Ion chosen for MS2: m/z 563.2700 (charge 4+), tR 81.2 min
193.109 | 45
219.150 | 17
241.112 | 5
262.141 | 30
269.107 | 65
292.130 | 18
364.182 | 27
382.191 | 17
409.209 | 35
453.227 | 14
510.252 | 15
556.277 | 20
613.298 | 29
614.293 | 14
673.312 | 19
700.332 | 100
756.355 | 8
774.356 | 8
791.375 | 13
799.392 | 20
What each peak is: 262.14 -> y2 +DK; 409.21 -> y3 +F; 556.28 -> y4 +F; 613.30 -> y5 +G; 700.33 -> y6 +S; 799.39 -> y7 +V; 269.11 -> b2 +HM; 382.19 -> b3 +L; 453.23 -> b4 +A; 510.25 -> b5 +G; 673.31 -> b6 +Y; 774.36 -> b7 +T; 364.18 -> b3-H2O; 756.36 -> b7-H2O; 241.11 -> a2; 292.13 -> internal-AGY
Proposed peptide: HMLAGYTKEDGTFVSGFFDK
Confidence in the match: confident
Mods: none
Formula: C103H148N24O31S
Bond coverage: 12 of 19
Observed mass: 2249.051 Da
Stretches of unproven order: H1-M2, K8-F13, D19-K20

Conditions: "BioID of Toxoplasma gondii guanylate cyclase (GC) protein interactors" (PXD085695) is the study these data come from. Origin (species): Toxoplasma gondii RH. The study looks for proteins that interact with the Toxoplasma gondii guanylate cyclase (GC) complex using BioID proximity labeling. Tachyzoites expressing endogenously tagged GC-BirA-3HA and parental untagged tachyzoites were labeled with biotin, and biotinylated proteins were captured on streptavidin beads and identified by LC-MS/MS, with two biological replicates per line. Recorded for this sample: strain: RH; material: tachyzoites (purified from human foreskin fibroblasts); treatment: biotin 160 µM; time: 18 h; medium: D10 medium on human foreskin fibroblasts; extract: streptavidin pull-down of biotinylated proteins, on-bead trypsin digest. Protease for the digest: trypsin. Instrument of acquisition: Q Exactive.